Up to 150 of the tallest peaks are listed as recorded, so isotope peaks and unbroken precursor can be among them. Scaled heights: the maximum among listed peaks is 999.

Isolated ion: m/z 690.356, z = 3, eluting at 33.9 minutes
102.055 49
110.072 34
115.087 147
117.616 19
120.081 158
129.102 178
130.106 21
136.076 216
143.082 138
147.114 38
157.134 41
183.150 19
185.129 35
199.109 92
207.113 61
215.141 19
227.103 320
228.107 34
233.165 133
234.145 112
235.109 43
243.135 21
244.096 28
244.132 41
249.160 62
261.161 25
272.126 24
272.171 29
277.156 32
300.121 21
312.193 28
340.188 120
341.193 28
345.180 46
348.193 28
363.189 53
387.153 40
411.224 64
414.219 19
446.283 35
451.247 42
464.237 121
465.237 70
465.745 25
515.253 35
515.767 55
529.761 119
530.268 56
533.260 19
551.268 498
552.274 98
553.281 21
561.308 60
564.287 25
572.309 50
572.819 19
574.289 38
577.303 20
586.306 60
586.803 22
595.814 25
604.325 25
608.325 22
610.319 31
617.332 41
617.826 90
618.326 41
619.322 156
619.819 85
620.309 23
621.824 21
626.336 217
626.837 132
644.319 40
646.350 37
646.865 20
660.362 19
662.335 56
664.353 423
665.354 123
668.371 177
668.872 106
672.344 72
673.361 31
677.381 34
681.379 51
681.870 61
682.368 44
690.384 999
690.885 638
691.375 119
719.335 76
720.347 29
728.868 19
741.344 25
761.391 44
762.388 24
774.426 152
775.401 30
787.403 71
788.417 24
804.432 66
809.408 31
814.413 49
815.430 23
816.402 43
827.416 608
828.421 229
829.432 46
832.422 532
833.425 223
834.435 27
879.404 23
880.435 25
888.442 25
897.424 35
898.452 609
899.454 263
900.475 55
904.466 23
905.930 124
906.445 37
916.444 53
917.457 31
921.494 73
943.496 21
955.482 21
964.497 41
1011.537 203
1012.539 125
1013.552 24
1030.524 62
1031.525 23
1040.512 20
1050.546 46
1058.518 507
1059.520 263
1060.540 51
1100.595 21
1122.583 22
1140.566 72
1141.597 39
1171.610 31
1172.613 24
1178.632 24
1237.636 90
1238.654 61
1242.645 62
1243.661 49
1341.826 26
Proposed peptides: {"AAEDKFGLPEIAYISTESK": 0.99}
Calculated mass: 2068.0365 Da
Intensity explained: 63%
Bond coverage: 16 of 18
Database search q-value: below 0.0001
Source protein: Large ribosomal subunit protein uL3 (rpl3, Q6LX10)
Residues: 313-331
Taxon: Methanococcus maripaludis
Precursor neutral mass: 2068.046 Da
Marked peaks:
147.114  y1
234.145  y2
363.189  y3
464.237  y4
551.268  y5
664.353  y6
827.416  y7
898.452  y8
1011.537  y9
1140.566  y10
1237.636  y11
619.322  y11²⁺
143.082  b2
272.126  b3
387.153  b4
515.253  b5
719.335  b7
832.422  b8
1058.518  b10
529.761  b10²⁺
1171.610  b11
586.306  b11²⁺
1242.645  b12
621.824  b12²⁺
129.102  y1-H2O
345.180  y3-H2O
533.260  y5-H2O
646.350  y6-H2O
809.408  y7-H2O
880.435  y8-H2O
1122.583  y10-H2O
610.319  y11-H2O²⁺
955.482  y17-NH3²⁺
814.413  b8-H2O
1040.512  b10-H2O
577.303  b11-H2O²⁺
115.087  a2
244.132  a3
804.432  a8
1030.524  a10
157.134  internal-IA-CO
185.129  internal-IA
199.109  internal-PE-CO
207.113  internal-AY-CO
215.141  internal-EI-CO
227.103  internal-PE
235.109  internal-AY
243.135  internal-EI
249.160  internal-YI-CO
277.156  internal-YI
340.188  internal-LPE
348.193  internal-IAY
411.224  internal-PEIA
465.237  internal-YIST
574.289  internal-PEIAY
102.055  immonium E
120.081  immonium F
136.076  immonium Y
130.106  y1-H2O M+1
228.107  internal-PE M+1
341.193  internal-LPE M+1
530.268  b10²⁺ M+1
552.274  y5 M+1
553.281  y5 M+2
586.803  b11²⁺ M+1
619.819  y11²⁺ M+1
665.354  y6 M+1
828.421  y7 M+1
829.432  y7 M+2
833.425  b8 M+1
834.435  b8 M+2
899.454  y8 M+1
1012.539  y9 M+1
1031.525  a10 M+1
1059.520  b10 M+1
1172.613  b11 M+1
Further peaks fit a co-eluting peptide: FINEEMEKEFPLQNFR/3 at m/z 691.00, with b2 261.161, y4 564.287, y6 774.426, y7 921.494, y8 1050.546, y9 1178.632

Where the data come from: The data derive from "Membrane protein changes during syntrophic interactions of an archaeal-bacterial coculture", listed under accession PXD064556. The study covers Nitratidesulfovibrio vulgaris str. Hildenborough and Methanococcus maripaludis S2. Recorded for this sample: treatment: monoculture; material: whole cells; medium: CCMA medium, anaerobic, 37 °C; time: stationary phase. The protease here was trypsin. Note that the data were acquired on Orbitrap Exploris 480 with HCD fragmentation.